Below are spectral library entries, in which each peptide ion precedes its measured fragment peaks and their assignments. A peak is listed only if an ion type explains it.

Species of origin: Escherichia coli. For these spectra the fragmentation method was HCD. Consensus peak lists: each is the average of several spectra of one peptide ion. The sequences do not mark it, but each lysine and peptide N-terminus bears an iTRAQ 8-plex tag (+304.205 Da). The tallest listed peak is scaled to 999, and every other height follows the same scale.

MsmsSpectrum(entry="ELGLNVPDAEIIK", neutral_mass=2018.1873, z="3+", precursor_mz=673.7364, MZ=[102.056, 284.125, 305.210, 413.167, 434.253, 451.316, 547.339, 564.400, 604.359, 677.482, 717.445, 806.523, 831.485, 930.555, 1089.644], intensity=[160, 414, 263, 354, 379, 999, 168, 621, 459, 162, 230, 74, 880, 435, 169], annotation=["immonium E", "int. PDA", "tag ion", "int. PDAE", "b1", "y1", "b2", "y2", "b3", "y3", "b4", "y4", "b5", "b6", "y7"])
Confidence: high

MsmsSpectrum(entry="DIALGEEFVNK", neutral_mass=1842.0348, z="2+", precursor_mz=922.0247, MZ=[187.073, 259.094, 305.212, 420.240, 451.319, 505.331, 533.325, 565.363, 576.367, 604.363, 664.433, 689.455, 717.448, 774.469, 811.499, 903.513, 1032.556, 1126.610, 1179.626, 1239.701, 1278.696, 1310.735, 1392.741, 1393.735, 1423.821], intensity=[39, 98, 176, 999, 273, 75, 293, 183, 47, 432, 73, 45, 215, 84, 55, 121, 149, 113, 110, 66, 76, 83, 48, 54, 59], annotation=["int. GE", "int. EE", "tag ion", "b1", "y1", "a2", "b2", "y2", "a3", "b3", "y3", "a4", "b4", "b5", "y4", "b6", "b7", "y7", "b8", "y8", "b9", "y9", "b10", "b10 isotope", "y10"])
Confidence: high

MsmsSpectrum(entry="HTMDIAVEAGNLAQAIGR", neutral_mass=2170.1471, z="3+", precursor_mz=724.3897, MZ=[101.072, 102.056, 104.054, 110.073, 129.067, 158.094, 171.114, 175.121, 201.125, 229.120, 232.142, 272.164, 305.212, 386.193, 395.199, 416.265, 442.274, 451.741, 487.260, 544.324, 601.311, 615.363, 728.445, 789.388, 842.500, 899.516, 902.480, 970.552, 973.514, 1099.597, 1198.668], intensity=[181, 160, 111, 717, 80, 73, 86, 313, 114, 105, 169, 147, 220, 161, 999, 107, 165, 333, 492, 121, 120, 290, 120, 228, 89, 287, 116, 235, 244, 201, 76], annotation=["immonium Q", "immonium E", "immonium M", "immonium H", "int. AG", "y1-NH3", "int. AV", "y1", "int. DI-CO", "int. DI", "y2", "b2++", "tag ion", "b4-H2O++", "b4++", "y4", "b1", "b5++", "b6++", "y5", "b8++", "y6", "y7", "b4", "y8", "y9", "b5", "y10", "b6", "y11", "y12"])
Confidence: high